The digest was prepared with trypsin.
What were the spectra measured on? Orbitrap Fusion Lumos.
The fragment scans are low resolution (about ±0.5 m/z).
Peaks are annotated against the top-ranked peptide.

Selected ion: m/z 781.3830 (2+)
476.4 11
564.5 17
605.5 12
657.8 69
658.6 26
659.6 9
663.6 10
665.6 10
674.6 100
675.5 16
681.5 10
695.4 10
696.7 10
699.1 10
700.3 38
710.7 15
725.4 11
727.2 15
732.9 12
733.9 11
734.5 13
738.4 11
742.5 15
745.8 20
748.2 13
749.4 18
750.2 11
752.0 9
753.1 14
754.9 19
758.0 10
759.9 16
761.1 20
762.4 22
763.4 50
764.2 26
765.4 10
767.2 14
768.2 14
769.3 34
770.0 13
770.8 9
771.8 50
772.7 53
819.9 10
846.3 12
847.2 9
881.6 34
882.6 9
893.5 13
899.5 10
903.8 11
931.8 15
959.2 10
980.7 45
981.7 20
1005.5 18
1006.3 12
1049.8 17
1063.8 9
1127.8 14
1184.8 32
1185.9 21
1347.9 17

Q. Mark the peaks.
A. 674.6 -> y11²⁺; 772.7 -> parent-H2O²⁺; 980.7 -> y8; 881.6 -> y7; 1184.8 -> y10; 1185.9 -> y10+i; 981.7 -> y8+i; 1347.9 -> y11; 564.5 -> b5-H2O; 1127.8 -> y9; 734.5 -> y6; 605.5 -> y5; 476.4 -> y4; 663.6 -> b6-H2O; 882.6 -> y7+i

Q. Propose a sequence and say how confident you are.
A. LTYGFVM[+15.9949]EEVTTR, probability 99%

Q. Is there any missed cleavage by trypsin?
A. Zero.

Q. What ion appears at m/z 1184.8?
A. mz=1184.8; ion=y10; description=the last 10 residues (GFVMEEVTTR), charge 1+